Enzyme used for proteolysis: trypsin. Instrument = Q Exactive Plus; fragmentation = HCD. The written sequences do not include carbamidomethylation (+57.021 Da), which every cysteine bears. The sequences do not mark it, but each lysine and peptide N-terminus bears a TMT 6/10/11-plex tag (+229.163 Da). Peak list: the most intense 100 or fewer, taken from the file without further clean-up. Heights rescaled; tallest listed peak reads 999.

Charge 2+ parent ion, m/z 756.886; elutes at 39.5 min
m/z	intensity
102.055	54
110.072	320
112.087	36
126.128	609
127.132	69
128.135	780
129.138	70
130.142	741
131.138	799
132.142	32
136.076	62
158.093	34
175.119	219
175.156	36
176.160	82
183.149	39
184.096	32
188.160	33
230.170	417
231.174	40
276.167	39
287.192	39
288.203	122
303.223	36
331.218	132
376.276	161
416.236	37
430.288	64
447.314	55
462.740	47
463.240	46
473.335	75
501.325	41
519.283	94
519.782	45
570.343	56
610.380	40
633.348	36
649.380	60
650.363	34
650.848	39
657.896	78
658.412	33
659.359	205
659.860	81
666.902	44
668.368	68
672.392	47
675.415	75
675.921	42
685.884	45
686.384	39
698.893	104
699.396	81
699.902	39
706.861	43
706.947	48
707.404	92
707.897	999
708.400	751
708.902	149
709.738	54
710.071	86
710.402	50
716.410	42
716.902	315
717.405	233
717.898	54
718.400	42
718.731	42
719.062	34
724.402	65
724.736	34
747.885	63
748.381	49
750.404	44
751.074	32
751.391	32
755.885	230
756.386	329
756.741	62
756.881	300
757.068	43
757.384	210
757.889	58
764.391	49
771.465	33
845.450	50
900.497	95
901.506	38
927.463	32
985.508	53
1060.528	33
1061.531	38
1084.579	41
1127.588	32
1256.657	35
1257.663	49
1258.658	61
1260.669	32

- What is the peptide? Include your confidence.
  {"TVAS[+79.9663]AATANEIR": "99%"}

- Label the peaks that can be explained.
  * 102.055 = imm(E)
* 112.087 = imm(R-NH3)
* 126.128 = reporter ion
* 127.132 = reporter ion
* 128.135 = reporter ion
* 129.138 = reporter ion
* 130.142 = reporter ion
* 131.138 = reporter ion
* 132.142 = reporter ion M+1
* 158.093 = y1-NH3
* 175.119 = y1
* 230.170 = cleaved tag
* 231.174 = cleaved tag M+1
* 288.203 = y2
* 303.223 = a1
* 331.218 = b1
* 430.288 = b2
* 473.335 = a3
* 501.325 = b3
* 570.343 = b4-H3PO4
* 707.897 = parent-H3PO4²⁺
* 708.400 = parent-H3PO4²⁺ M+1
* 708.902 = parent-H3PO4²⁺ M+2
* 747.885 = parent-H2O²⁺
* 748.381 = parent-H2O²⁺ M+1
* 756.881 = parent²⁺
* 757.384 = parent²⁺ M+1
* 757.889 = parent²⁺ M+2
* 845.450 = y8
* 985.508 = y10-H3PO4
* 1084.579 = y11-H3PO4
* 1127.588 = b10-H3PO4

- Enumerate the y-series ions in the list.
  y1, y2 and y8.

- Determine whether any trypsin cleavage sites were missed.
  Zero.

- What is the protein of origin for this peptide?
  RalBP1-associated Eps domain-containing protein 1 (Reps1, O54916), residues 258 to 269.

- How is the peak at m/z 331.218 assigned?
  You are looking at b1 at m/z 331.218, which corresponds to the first residue (T), charge 1+.